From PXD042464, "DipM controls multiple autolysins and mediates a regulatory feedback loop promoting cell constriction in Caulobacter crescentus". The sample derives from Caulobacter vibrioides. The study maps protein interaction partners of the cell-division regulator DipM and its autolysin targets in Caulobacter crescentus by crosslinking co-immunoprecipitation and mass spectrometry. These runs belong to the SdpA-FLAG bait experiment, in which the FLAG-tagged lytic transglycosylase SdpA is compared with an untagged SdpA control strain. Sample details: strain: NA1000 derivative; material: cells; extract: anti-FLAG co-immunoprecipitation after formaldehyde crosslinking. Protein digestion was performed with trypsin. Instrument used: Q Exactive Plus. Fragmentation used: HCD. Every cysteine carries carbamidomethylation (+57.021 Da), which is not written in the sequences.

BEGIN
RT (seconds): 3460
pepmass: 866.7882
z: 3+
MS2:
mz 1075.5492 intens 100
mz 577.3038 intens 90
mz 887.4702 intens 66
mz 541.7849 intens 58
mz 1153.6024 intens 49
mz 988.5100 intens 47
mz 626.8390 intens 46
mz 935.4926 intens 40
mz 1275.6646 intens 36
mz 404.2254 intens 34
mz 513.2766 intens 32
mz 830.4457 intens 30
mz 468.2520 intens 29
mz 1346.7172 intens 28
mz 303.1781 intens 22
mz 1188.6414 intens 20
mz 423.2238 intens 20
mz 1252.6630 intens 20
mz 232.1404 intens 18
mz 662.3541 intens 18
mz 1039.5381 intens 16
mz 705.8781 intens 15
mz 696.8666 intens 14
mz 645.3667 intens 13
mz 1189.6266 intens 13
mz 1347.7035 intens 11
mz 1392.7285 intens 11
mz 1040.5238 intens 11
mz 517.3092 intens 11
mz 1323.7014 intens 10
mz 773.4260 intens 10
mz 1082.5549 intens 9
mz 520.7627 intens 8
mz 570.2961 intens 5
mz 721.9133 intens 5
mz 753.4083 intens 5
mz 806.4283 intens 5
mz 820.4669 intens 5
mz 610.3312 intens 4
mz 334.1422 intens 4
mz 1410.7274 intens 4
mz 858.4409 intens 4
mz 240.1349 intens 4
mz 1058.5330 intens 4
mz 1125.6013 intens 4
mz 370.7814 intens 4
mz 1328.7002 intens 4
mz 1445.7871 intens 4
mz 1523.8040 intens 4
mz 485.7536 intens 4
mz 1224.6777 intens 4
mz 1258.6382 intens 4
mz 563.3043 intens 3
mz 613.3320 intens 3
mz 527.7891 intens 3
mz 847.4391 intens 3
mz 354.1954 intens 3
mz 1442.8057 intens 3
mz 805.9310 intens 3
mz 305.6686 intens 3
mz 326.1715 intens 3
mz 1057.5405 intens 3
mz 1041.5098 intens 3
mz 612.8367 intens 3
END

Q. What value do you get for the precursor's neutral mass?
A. 2597.343 Da, calculated as (m/z − 1.00728) × 3.

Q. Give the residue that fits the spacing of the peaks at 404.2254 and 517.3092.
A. The residue mass of leucine or isoleucine (L/I) is 113.0841, which matches the gap of 113.0838.

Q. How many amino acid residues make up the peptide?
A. 26 residues in total.

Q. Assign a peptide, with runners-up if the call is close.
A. LRGGEPPLDFAVASLSTGGQQLTAGR
Conf.: fairly high, 90%

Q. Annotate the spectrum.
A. 232.1404 [y2], 303.1781 [y3], 404.2254 [y4], 517.3092 [y5], 645.3667 [y6], 773.4260 [y7], 830.4457 [y8], 887.4702 [y9], 988.5100 [y10], 1075.5492 [y11], 1188.6414 [y12], 1275.6646 [y13], 1346.7172 [y14], 1445.7871 [y15], 513.2766 [b5], 610.3312 [b6], 305.6686 [b6²⁺], 354.1954 [b7²⁺], 820.4669 [b8], 935.4926 [b9], 468.2520 [b9²⁺], 1082.5549 [b10], 541.7849 [b10²⁺], 1153.6024 [b11], 577.3038 [b11²⁺], 1252.6630 [b12], 626.8390 [b12²⁺], 1323.7014 [b13], 662.3541 [b13²⁺], 1410.7274 [b14], 705.8781 [b14²⁺], 1523.8040 [b15], 805.9310 [b16²⁺], 485.7536 [y10-H2O²⁺], 1057.5405 [y11-H2O], 1058.5330 [y11-NH3], 1258.6382 [y13-NH3], 1328.7002 [y14-H2O], 1392.7285 [b14-H2O], 696.8666 [b14-H2O²⁺], 753.4083 [b15-H2O²⁺], 847.4391 [b17-H2O²⁺], 1125.6013 [a11], 1224.6777 [a12], 326.1715 [int. PLD], 334.1422 [int. DFA], 423.2238 [int. PPLD], 570.2961 [int. PPLDF], 806.4283 [b16²⁺ M+1]

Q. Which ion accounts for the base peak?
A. The signal at m/z 1075.5492 corresponds to y11, namely the last 11 residues (STGGQQLTAGR), charge 1+.